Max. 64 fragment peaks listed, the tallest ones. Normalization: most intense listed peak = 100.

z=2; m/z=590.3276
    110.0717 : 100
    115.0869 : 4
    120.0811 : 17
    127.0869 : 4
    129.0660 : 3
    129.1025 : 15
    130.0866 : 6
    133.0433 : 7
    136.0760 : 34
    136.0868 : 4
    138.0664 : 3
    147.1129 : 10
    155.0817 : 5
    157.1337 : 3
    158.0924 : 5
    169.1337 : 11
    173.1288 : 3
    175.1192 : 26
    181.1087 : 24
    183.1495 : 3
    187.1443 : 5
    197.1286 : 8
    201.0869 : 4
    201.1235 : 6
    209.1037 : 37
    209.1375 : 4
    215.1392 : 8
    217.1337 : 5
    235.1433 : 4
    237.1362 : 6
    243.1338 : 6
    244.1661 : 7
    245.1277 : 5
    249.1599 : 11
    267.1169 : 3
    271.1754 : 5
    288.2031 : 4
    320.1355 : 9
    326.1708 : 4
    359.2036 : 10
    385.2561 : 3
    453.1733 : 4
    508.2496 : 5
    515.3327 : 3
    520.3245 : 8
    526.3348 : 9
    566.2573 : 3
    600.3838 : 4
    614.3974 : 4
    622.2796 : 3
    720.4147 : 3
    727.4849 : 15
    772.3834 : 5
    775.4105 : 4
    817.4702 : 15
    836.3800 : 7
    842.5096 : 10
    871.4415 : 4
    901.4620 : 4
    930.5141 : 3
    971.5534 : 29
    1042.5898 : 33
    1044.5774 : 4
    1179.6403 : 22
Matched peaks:
175.12 → y1 +R
288.20 → y2 +L
515.33 → y4 +QV
614.40 → y5 +V
727.48 → y6 +L
842.51 → y7 +D
971.55 → y8 +E
1042.59 → y9 +A
209.10 → b2 +HA
453.17 → b4 +ED
566.26 → b5 +L
158.09 → y1-NH3
271.18 → y2-NH3
320.14 → b3-H2O
181.11 → a2
201.09 → internal AE
110.07 → imm H
Sequence: HAEDLVQVLR 99%
Molecular formula: C51H86N16O16; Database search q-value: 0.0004

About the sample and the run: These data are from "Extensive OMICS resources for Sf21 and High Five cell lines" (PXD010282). Organisms in this study: Spodoptera frugiperda and Trichoplusia ni. Recorded for this sample: strain: Sf21; material: cells; extract: tryptic peptides, high pH reversed-phase prefractionated; method: MaxQuant Andromeda peak list, HCD FTMS. Cleaved with trypsin. Fragment m/z values are singly charged equivalents where a charge could be assigned, and as recorded otherwise.